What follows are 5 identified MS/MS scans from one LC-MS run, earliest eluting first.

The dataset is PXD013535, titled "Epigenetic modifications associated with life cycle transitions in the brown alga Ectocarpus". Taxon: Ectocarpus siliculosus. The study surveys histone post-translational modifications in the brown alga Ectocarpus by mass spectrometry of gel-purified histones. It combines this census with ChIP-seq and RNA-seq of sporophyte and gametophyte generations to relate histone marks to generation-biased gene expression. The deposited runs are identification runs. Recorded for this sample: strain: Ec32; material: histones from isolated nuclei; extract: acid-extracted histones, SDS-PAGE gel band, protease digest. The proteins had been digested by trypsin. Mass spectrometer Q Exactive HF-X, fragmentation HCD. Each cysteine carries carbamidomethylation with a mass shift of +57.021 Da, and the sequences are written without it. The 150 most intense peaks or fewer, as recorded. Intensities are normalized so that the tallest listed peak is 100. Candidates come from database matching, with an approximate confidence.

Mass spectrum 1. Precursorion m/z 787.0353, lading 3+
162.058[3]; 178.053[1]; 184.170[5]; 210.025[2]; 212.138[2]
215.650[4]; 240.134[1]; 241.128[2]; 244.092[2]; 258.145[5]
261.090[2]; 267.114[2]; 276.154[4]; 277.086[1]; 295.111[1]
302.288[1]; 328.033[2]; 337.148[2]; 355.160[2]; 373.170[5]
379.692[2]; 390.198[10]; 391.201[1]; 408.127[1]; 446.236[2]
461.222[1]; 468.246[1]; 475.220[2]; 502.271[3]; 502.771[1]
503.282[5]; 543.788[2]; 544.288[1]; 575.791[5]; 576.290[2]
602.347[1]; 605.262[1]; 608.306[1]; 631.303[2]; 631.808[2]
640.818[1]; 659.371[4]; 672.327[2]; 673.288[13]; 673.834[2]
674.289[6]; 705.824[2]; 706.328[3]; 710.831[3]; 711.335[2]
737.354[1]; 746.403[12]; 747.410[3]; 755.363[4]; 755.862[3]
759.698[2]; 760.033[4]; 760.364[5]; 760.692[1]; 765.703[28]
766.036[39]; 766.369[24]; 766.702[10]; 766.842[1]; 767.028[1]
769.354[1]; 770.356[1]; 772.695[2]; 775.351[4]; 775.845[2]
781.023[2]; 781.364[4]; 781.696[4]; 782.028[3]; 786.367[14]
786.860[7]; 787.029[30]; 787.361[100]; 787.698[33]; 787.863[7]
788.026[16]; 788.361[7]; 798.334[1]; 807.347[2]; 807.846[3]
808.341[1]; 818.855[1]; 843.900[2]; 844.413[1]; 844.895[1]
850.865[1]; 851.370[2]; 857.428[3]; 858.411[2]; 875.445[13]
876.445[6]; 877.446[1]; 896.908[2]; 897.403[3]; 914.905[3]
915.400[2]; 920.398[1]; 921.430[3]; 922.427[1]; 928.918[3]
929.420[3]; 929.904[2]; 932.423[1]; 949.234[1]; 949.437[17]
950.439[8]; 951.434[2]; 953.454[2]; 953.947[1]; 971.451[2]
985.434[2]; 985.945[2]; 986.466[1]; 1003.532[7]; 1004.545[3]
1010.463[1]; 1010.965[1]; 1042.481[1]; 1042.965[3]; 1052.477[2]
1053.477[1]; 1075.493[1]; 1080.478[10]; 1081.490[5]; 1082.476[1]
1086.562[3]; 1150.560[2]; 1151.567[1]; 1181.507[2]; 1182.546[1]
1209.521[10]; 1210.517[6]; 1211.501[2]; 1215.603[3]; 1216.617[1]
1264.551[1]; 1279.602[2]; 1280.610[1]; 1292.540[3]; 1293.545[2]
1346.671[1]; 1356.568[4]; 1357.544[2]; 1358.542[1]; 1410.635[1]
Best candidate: TREGNDLYMEM[Oxidation]KESGVINEK (99%)
Explained intensity: 55% | Precursor neutral mass: 2358.084 Da
Peaks accounted for: b2-NH3 (241.128); internal NE (244.092); y2-H2O (258.145); internal ME (261.090); internal YM-CO (267.114); y2 (276.154); internal EM[Oxidation] (277.086); internal YM (295.111); b6^2 (337.148); y3-NH3 (373.170); y3 (390.198); y3+i (391.201); internal MEM[Oxidation] (408.127); b8^2 (475.220); y9^2 (502.271); y9^2+i (502.771); y4 (503.282); y10-CH4SO^2 (543.788); y10-CH4SO^2+i (544.288); y10^2 (575.791); y10^2+i (576.290); y5 (602.347); b10^2 (605.262); y11-H2O^2 (631.303); y11-H2O^2+i (631.808); y6 (659.371); b6 (673.288); y12-CH4SO^2 (673.834); b6+i (674.289); y12^2 (705.824); y12^2+i (706.328); y7 (746.403); y7+i (747.410); parent-CH4SO^3 (765.703); parent-CH4SO^3+i (766.036); parent-CH4SO^3+2i (766.369); parent-CH4SO^3+3i (766.702); b7-NH3 (769.354); parent-H2O^3 (781.023); parent-NH3^3 (781.364); parent-NH3^3+i (781.696); parent-NH3^3+2i (782.028); parent^3 (787.029); b13-H2O^2 (798.334); b13^2 (807.347); b13^2+i (807.846); b13^2+2i (808.341); y14^2 (843.900); b14^2 (850.865); b14^2+i (851.370); y8-H2O (857.428); y8-NH3 (858.411); y8 (875.445); y8+i (876.445); y8+2i (877.446); b16-NH3^2 (920.398); b16^2 (928.918); b16^2+i (929.420); b8-NH3 (932.423); b8 (949.437); b8+i (950.439); b8+2i (951.434); b17^2 (985.434); y9 (1003.532); b18^2 (1042.481); y18-NH3^2 (1042.965); a9 (1052.477); a9+i (1053.477); b9 (1080.478); b9+i (1081.490); y10 (1150.560); y10+i (1151.567); b10 (1209.521); b10+i (1210.517); y11 (1279.602); y11+i (1280.610); b11 (1356.568); y12 (1410.635)

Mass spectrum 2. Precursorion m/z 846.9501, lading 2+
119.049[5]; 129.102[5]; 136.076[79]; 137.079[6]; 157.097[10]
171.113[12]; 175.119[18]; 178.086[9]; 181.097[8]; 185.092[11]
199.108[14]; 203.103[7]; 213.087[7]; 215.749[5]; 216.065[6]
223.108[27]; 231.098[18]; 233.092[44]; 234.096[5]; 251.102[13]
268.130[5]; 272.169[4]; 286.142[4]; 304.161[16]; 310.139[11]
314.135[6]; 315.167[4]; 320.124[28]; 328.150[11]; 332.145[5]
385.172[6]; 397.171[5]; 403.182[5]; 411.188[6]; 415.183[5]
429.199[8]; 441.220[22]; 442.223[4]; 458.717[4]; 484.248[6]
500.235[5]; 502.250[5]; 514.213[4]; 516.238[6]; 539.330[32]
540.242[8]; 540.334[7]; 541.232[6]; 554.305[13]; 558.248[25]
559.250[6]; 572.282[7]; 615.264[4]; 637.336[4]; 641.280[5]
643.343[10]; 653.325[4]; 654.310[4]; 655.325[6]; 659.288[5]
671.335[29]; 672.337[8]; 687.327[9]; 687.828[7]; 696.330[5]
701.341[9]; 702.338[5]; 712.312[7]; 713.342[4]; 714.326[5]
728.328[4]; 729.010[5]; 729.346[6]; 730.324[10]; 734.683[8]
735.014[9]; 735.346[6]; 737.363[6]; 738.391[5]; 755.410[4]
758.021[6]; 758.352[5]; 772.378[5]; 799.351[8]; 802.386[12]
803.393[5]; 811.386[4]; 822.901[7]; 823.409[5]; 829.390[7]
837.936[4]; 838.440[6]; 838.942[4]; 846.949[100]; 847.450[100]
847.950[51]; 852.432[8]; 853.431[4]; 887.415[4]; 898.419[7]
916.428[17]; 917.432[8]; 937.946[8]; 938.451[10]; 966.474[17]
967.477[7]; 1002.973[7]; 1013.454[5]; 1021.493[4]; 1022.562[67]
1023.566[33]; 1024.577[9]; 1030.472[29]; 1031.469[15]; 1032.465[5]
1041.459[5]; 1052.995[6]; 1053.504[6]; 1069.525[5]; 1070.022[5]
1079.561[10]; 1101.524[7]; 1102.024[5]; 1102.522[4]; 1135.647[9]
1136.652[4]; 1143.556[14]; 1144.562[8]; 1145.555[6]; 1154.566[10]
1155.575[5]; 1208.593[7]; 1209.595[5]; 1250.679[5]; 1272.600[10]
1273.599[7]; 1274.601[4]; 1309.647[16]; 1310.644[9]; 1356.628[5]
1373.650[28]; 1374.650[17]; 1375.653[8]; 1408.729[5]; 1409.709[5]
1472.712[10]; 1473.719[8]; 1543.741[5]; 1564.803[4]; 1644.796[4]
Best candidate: KGEQDIPGLTDAPVPR (90%)
Explained intensity: 35% | Precursor neutral mass: 1691.886 Da
Peaks accounted for: y1 (175.119); y2 (272.169); b3 (315.167); internal TDAP (385.172); y5 (539.330); b5-H2O (540.242); y5+i (540.334); b5 (558.248); b5+i (559.250); y6-NH3 (637.336); a6 (643.343); b6-H2O (653.325); b6-NH3 (654.310); b6 (671.335); b6+i (672.337); y7 (755.410); parent-H2O^2 (837.936); parent-NH3^2 (838.440); parent-NH3^2+i (838.942); parent^2 (846.949); parent^2+i (847.450); parent^2+2i (847.950); y10 (1022.562); y10+i (1023.566); y10+2i (1024.577); y11 (1135.647); y11+i (1136.652); b11 (1154.566); b11+i (1155.575); y12 (1250.679); y15 (1564.803)
Another precursor seems to contribute: YSSPTETETAVTELNNTM[Oxidation]LHER (3+), giving b2 (251.102); y2 (304.161); y3 (441.220); y4 (554.305); y5 (701.341); y6 (802.386); y7 (916.428); y8 (1030.472); y9 (1143.556); y10 (1272.600); y11 (1373.650); y12 (1472.712); y14 (1644.796)

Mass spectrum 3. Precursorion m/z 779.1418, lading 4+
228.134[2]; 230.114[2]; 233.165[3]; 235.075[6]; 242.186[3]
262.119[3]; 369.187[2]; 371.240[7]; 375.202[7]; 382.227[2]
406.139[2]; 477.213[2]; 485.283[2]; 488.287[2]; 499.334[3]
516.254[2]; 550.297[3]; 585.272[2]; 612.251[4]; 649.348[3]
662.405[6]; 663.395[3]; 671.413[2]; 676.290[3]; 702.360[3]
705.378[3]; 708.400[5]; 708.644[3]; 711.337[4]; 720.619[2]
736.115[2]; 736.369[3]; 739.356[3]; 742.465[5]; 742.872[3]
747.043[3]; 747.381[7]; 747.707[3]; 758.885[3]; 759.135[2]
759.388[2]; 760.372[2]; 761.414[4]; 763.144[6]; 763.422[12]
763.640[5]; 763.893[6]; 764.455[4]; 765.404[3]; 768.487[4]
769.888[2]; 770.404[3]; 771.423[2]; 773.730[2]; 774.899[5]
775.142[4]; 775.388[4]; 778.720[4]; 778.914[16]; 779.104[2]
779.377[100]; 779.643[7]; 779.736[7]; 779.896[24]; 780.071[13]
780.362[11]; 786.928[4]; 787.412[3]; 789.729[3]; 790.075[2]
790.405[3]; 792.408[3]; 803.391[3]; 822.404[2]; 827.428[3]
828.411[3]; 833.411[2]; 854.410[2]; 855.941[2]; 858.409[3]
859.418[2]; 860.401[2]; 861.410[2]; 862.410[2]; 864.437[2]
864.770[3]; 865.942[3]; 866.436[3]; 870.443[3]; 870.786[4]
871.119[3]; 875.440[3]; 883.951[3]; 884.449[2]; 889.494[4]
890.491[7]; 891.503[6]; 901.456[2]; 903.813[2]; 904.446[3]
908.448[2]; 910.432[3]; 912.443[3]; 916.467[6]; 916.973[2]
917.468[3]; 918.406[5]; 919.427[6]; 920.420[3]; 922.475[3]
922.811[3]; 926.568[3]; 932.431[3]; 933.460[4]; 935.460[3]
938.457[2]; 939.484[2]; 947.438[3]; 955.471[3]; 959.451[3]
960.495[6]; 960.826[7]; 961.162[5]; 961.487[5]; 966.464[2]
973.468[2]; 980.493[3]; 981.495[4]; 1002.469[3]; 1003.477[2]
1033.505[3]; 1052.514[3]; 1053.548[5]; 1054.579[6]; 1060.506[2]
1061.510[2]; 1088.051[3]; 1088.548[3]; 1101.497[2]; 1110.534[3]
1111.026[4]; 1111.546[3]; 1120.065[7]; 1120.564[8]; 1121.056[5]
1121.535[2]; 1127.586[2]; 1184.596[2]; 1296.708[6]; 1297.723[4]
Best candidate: SM[Oxidation]NGVEIKPEM[Oxidation]VGHYLGEFSITYKPVR (99%)
Explained intensity: 20% | Precursor neutral mass: 3112.538 Da
Peaks accounted for: b2 (235.075); y3 (371.240); y6^2 (382.227); b4 (406.139); internal YKPV (488.287); y4 (499.334); y5 (662.405); y19^3 (747.043); y19^3+i (747.381); parent-CH4SO^4 (763.144); parent-NH3^4 (774.899); y13^2 (786.928); y20^3 (789.729); y21^3 (827.428); b8-NH3 (858.409); b8-NH3+i (859.418); y22^3 (870.443); b8 (875.440); y15^2 (883.951); y15^2+i (884.449); y24^3 (922.475); y24^3+i (922.811); b9-NH3 (955.471); y25^3 (960.495); y25^3+i (960.826); y25^3+2i (961.162); b26^3 (980.493); b18^2 (1002.469); y19^2 (1120.065); y19^2+i (1120.564); y19^2+2i (1121.056); y11 (1296.708)

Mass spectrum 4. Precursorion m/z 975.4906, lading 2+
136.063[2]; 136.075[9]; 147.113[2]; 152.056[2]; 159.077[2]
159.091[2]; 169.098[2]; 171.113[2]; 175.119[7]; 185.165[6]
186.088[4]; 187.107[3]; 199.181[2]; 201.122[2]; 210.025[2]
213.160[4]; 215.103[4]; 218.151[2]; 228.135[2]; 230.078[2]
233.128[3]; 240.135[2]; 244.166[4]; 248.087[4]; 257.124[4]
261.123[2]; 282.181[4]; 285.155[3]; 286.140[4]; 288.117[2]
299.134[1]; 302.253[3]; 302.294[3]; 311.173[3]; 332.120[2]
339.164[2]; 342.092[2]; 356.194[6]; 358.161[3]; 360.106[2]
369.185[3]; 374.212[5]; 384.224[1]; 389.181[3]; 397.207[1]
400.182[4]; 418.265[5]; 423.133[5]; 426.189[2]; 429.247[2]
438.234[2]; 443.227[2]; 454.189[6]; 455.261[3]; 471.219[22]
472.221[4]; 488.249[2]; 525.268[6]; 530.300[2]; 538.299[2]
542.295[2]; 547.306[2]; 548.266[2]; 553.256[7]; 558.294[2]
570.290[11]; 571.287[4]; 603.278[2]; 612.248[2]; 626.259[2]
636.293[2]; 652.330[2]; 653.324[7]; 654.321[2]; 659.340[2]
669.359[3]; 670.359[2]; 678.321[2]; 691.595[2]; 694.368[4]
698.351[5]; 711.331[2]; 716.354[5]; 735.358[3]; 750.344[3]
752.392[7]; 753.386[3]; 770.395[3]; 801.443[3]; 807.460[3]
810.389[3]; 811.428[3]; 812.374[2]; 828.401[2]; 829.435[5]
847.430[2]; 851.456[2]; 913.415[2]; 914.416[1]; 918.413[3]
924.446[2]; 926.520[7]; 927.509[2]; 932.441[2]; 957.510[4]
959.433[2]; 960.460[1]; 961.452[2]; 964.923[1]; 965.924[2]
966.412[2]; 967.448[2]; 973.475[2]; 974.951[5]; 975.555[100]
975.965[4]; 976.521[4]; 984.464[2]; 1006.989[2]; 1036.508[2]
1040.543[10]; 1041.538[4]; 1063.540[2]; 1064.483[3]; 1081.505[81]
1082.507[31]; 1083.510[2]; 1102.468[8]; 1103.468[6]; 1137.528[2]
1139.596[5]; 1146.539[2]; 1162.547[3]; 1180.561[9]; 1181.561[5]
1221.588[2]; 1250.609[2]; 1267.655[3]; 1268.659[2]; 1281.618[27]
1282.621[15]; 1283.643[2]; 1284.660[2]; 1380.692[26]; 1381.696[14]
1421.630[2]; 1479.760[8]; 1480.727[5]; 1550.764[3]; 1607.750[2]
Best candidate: DVANAVVTVPAYFNDAQR (99%)
Explained intensity: 49% | Precursor neutral mass: 1948.967 Da
Peaks accounted for: immonium Y (136.075); internal PA (169.098); internal VA (171.113); y1 (175.119); internal AN (186.088); a2 (187.107); internal VT (201.122); b2 (215.103); internal ND (230.078); internal ANA (257.124); internal VAN (285.155); b3 (286.140); internal VANA (356.194); y3 (374.212); internal NAVV (384.224); b4 (400.182); a5 (443.227); b5-NH3 (454.189); b5 (471.219); b5+i (472.221); a6 (542.295); b6-NH3 (553.256); b6 (570.290); y5 (603.278); b7-NH3 (652.330); b7 (669.359); b7+i (670.359); y6 (750.344); b8-H2O (752.392); b8-NH3 (753.386); b8 (770.395); b9-H2O (851.456); y7 (913.415); y7+i (914.416); y8 (984.464); y9-NH3 (1064.483); y9 (1081.505); y9+i (1082.507); y9+2i (1083.510); y10-H2O (1162.547); y10 (1180.561); y10+i (1181.561); y11 (1281.618); y11+i (1282.621); y12 (1380.692); y12+i (1381.696); y13 (1479.760)

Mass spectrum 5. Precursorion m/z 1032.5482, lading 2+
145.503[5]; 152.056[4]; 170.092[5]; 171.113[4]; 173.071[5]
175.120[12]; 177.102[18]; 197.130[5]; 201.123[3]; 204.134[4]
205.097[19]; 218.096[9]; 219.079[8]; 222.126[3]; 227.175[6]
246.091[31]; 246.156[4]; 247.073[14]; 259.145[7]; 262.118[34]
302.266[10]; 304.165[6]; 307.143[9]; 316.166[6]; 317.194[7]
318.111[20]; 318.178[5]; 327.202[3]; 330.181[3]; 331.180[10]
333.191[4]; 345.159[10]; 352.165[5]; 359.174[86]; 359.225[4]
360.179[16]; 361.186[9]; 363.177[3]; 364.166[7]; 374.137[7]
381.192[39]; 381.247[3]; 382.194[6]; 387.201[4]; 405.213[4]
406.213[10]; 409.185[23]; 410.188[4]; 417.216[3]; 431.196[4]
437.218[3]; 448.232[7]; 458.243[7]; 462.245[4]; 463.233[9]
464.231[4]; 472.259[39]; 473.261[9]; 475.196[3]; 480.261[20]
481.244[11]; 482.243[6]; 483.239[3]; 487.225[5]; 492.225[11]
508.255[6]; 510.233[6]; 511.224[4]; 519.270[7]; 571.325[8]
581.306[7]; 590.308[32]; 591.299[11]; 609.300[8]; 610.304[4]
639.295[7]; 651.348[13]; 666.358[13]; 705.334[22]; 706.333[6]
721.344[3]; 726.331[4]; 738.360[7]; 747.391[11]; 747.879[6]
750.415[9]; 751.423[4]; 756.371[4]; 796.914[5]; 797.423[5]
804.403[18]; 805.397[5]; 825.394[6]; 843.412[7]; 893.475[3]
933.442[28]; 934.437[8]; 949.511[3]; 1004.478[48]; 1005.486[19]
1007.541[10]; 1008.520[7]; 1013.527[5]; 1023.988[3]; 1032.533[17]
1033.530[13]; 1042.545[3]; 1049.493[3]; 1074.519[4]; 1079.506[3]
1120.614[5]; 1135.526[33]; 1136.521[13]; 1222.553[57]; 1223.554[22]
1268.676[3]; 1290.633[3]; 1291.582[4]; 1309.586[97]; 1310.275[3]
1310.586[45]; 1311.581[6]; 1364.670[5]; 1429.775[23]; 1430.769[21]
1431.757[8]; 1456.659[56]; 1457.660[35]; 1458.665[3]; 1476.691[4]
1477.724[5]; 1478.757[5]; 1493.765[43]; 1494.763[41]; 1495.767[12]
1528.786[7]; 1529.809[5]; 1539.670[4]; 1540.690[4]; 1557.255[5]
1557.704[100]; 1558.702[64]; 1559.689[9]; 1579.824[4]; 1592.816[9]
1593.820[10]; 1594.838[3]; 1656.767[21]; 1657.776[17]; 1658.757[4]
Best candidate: NMLIVPEM[Oxidation]IGSIVGIYNGK (99%)
Explained intensity: 25% | Precursor neutral mass: 2063.082 Da
Peaks accounted for: y2 (204.134); a2 (218.096); b2 (246.091); y3 (318.178); a3 (331.180); b3 (359.174); b3+i (360.179); internal PEM[Oxidation] (374.137); y4-H2O (463.233); b4 (472.259); b4+i (473.261); y4 (481.244); y4+i (482.243); internal PEM[Oxidation]I (487.225); b5 (571.325); y6 (651.348); y14^2 (747.391); y7 (750.415); y7+i (751.423); y15^2 (796.914); y15^2+i (797.423); y10 (1007.541); y14-CH4SO (1429.775); y14-CH4SO+i (1430.769); y14 (1493.765); y14+i (1494.763); y14+2i (1495.767); y15 (1592.816); y15+i (1593.820)